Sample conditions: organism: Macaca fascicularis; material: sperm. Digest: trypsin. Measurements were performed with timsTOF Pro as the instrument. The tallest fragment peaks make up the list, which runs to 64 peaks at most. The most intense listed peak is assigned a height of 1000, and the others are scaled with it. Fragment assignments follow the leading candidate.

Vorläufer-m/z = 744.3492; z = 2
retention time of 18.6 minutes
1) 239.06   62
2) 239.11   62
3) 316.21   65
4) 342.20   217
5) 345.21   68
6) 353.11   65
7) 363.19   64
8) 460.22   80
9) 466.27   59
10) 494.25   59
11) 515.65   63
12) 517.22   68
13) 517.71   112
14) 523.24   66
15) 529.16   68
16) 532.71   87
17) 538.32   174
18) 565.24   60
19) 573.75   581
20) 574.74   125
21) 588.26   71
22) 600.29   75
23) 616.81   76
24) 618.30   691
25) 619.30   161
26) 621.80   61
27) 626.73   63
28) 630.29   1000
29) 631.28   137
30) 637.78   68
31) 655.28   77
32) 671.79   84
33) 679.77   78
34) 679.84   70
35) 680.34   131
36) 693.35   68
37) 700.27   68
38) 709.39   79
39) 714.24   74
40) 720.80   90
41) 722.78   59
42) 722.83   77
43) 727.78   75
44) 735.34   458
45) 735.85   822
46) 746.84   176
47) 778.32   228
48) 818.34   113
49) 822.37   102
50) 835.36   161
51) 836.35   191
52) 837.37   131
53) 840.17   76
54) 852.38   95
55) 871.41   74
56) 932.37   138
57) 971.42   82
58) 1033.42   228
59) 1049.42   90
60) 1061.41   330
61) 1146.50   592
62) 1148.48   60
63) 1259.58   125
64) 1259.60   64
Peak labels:
342.20  b3
363.19  y3
517.22  y10^2+
538.32  b5-18
565.24  y11-17^2+
573.75  y11^2+
600.29  y6-18
618.30  y6
621.80  y12-17^2+
630.29  y12^2+
679.84  y13^2+
693.35  b7-17
735.34  precursor-18^2+
735.85  precursor-17^2+
778.32  y7
818.34  y8-17
835.36  y8
852.38  b8-18
932.37  y9
1033.42  y10
1146.50  y11
1259.60  y12
Leading candidate: EVILTN[Ammonia-loss]GC[Carbamidomethyl]PTGESK
Confidence in the match: 75%
Alternative assignments: anything else (confidence 25%)
Neutral mass: 1486.684 Da